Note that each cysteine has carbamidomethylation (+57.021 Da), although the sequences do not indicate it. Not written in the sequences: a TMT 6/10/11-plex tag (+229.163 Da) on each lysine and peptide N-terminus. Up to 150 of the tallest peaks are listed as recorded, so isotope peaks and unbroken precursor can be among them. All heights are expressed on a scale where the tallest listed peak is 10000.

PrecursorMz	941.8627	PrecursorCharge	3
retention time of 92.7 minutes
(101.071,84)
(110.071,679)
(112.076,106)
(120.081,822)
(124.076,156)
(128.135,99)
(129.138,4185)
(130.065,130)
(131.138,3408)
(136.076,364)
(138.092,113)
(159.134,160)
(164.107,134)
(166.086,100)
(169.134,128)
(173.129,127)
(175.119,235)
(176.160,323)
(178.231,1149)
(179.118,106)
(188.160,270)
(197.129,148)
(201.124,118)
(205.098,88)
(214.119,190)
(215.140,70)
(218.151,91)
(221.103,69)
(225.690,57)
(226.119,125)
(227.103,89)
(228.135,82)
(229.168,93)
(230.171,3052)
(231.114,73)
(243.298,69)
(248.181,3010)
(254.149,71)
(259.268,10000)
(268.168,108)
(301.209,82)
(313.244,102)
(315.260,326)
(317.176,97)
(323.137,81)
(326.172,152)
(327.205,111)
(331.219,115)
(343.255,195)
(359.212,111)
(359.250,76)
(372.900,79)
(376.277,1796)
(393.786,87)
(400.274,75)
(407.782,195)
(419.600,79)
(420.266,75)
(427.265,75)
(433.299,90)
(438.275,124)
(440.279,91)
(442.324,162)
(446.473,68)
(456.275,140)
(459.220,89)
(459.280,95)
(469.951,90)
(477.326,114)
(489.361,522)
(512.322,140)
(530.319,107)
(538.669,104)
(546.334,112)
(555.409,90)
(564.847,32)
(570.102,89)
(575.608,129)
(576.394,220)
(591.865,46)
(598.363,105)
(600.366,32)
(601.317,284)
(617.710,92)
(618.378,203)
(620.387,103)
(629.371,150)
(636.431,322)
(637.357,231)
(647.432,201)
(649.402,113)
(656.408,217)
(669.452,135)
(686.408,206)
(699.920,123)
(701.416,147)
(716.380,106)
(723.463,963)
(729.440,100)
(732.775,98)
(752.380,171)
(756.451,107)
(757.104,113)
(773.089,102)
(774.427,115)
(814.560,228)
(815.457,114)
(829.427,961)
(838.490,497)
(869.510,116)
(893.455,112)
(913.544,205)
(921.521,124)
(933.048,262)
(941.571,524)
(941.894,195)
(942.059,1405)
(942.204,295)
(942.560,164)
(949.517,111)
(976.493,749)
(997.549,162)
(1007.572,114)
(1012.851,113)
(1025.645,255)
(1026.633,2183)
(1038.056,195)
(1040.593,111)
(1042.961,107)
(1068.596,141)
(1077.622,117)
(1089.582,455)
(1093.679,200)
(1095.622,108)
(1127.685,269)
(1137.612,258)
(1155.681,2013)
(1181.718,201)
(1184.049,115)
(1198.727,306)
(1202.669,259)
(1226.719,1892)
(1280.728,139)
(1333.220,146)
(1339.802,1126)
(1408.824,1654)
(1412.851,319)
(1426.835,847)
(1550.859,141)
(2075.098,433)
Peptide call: LKNPDEALSLFGNQDSFLK
Conf.: 0.99
Alternative assignments: none
Calculated monoisotopic mass: 2822.5787 Da; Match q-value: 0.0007; Protein's organism: Bacillus subtilis
Marked peaks: reporter 129.138 | reporter 131.138 | whole tag 230.171 | b5 1026.633 | b6 1155.681 | b7 1226.719 | y1 376.277 | b9-H2O 1408.824 | b8 1339.802 | y4 723.463 | b9 1426.835 | immonium F 120.081 | y2 489.361 | y5 838.490 | a1 315.260 | y3 636.431 | a7 1198.727 | a6 1127.685 | y8 1137.612 | b3 814.560 | b3++ 407.782 | b1 343.255 | y6-NH3 949.517 | reporter 128.135 | immonium Q 101.071 | y1-NH3 359.250

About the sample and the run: The sample comes from Bacillus subtilis PY79. Conditions of this sample: strain: PY79; material: mature spores; extract: high pH reversed-phase peptide fraction; fraction: 6. Proteins were cut into peptides with trypsin. Spectrometer: Orbitrap Fusion.